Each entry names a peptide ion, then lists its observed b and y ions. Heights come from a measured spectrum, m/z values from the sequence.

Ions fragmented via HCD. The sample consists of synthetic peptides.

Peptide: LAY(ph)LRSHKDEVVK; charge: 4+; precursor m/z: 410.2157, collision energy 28
mz[147.113]=33 y1
mz[185.128]=3 b2
mz[246.181]=14 y2
mz[345.250]=4 y3
mz[359.211]=5 y6²⁺
mz[428.158]=1 b3
mz[474.292]=7 y4
mz[485.245]=21 y11³⁺
mz[508.924]=100 y12³⁺
mz[525.268]=2 b8²⁺
mz[549.307]=5 y9²⁺
mz[589.319]=15 y5
mz[605.849]=11 y10²⁺
mz[647.303]=2 b10²⁺
mz[696.837]=2 b11²⁺
mz[697.343]=2 b5
mz[717.414]=6 y6
mz[727.364]=9 y11²⁺

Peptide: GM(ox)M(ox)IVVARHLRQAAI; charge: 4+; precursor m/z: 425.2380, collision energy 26
mz[132.102]=46 y1
mz[203.139]=6 y2
mz[205.064]=23 b2
mz[352.100]=20 b3
mz[378.900]=3 y10³⁺
mz[411.923]=3 y11³⁺
mz[449.617]=1 y12³⁺
mz[465.184]=24 b4
mz[475.592]=5 b12³⁺
mz[482.794]=2 y8²⁺
mz[498.629]=14 y13³⁺
mz[499.271]=61 b13³⁺
mz[518.312]=31 y9²⁺
mz[522.950]=100 b14³⁺
mz[547.641]=2 y14³⁺
mz[558.336]=1 y5
mz[564.252]=7 b5
mz[567.846]=89 y10²⁺
mz[617.381]=22 y11²⁺
mz[671.420]=1 y6
mz[673.923]=3 y12²⁺
mz[748.403]=8 b13²⁺

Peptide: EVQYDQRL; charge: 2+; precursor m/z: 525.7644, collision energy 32
mz[132.102]=8 y1
mz[229.118]=10 b2
mz[288.203]=15 y2
mz[416.262]=90 y3
mz[531.289]=53 y4
mz[694.352]=100 y5
mz[822.410]=75 y6

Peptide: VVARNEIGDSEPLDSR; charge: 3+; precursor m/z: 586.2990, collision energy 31
mz[175.119]=4 y1
mz[199.144]=11 b2
mz[262.151]=46 y2
mz[294.161]=36 y5²⁺
mz[335.188]=6 b6²⁺
mz[377.178]=11 y3
mz[426.282]=2 b4
mz[477.754]=3 b9²⁺
mz[490.262]=11 y4
mz[521.270]=3 b10²⁺
mz[540.325]=2 b5
mz[587.315]=100 y5
mz[669.368]=34 b6
mz[716.357]=7 y6
mz[779.876]=23 y14²⁺
mz[782.452]=15 b7
mz[803.389]=11 y7
mz[829.411]=6 y15²⁺
mz[839.473]=6 b8
mz[918.416]=4 y8
mz[954.500]=15 b9
mz[975.438]=13 y9
mz[1041.532]=6 b10
mz[1170.575]=10 b11

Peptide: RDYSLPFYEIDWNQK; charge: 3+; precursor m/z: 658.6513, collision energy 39
mz[147.113]=7 y1
mz[272.135]=5 b2
mz[275.171]=9 y2
mz[318.161]=2 b5²⁺
mz[366.687]=2 b6²⁺
mz[389.214]=23 y3
mz[435.199]=3 b3
mz[522.231]=30 b4
mz[575.294]=21 y4
mz[635.315]=100 b5
mz[690.321]=24 y5
mz[732.367]=3 b6
mz[803.405]=13 y6
mz[879.436]=41 b7
mz[914.420]=3 b14²⁺
mz[932.447]=9 y7
mz[1042.499]=6 b8
mz[1095.510]=5 y8
mz[1171.542]=7 b9
mz[1242.579]=2 y9

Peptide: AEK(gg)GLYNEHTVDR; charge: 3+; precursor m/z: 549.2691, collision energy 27
mz[175.119]=19 y1
mz[201.087]=16 b2
mz[290.146]=2 y2
mz[314.164]=8 y5²⁺
mz[378.685]=2 y6²⁺
mz[389.214]=5 y3
mz[435.707]=8 y7²⁺
mz[443.225]=30 b3
mz[490.262]=22 y4
mz[500.246]=2 b4
mz[510.243]=1 b8²⁺
mz[517.239]=21 y8²⁺
mz[573.781]=8 y9²⁺
mz[578.773]=3 b9²⁺
mz[602.291]=100 y10²⁺
mz[613.330]=4 b5
mz[627.321]=14 y5
mz[629.297]=2 b10²⁺
mz[723.360]=58 y11²⁺
mz[736.344]=5 b12²⁺
mz[756.363]=6 y6
mz[776.394]=2 b6
mz[787.882]=3 y12²⁺
mz[870.406]=8 y7
mz[890.437]=1 b7
mz[1019.479]=2 b8
mz[1033.470]=4 y8
mz[1203.575]=1 y10

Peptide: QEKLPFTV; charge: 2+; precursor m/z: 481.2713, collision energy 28
mz[118.086]=53 y1
mz[219.134]=100 y2
mz[258.108]=6 b2
mz[298.674]=6 b5²⁺
mz[372.208]=8 b6²⁺
mz[422.732]=15 b7²⁺
mz[463.255]=70 y4
mz[499.287]=15 b4
mz[704.434]=13 y6
mz[743.409]=21 b6
mz[833.477]=6 y7
mz[844.456]=11 b7

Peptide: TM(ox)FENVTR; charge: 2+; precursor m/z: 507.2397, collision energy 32
mz[175.119]=8 y1
mz[249.090]=27 b2
mz[276.167]=8 y2
mz[375.235]=3 y3
mz[396.159]=3 b3
mz[456.716]=4 y7²⁺
mz[489.278]=17 y4
mz[618.321]=24 y5
mz[765.389]=100 y6
mz[912.424]=3 y7

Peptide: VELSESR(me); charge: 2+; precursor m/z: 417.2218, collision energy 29
mz[189.135]=6 y1
mz[229.118]=45 b2
mz[246.624]=1 y4²⁺
mz[276.167]=12 y2
mz[303.166]=1 y5²⁺
mz[342.202]=1 b3
mz[405.209]=7 y3
mz[492.241]=45 y4
mz[605.325]=100 y5
mz[734.368]=29 y6

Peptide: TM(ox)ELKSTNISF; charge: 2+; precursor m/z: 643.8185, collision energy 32
mz[166.086]=87 y1
mz[249.090]=37 b2
mz[253.118]=100 y2
mz[378.133]=38 b3
mz[461.221]=20 b8²⁺
mz[491.217]=32 b4
mz[619.312]=8 b5
mz[706.344]=6 b6
mz[796.420]=6 y7
mz[807.392]=6 b7
mz[921.435]=78 b8
mz[1034.519]=15 b9
mz[1038.547]=10 y9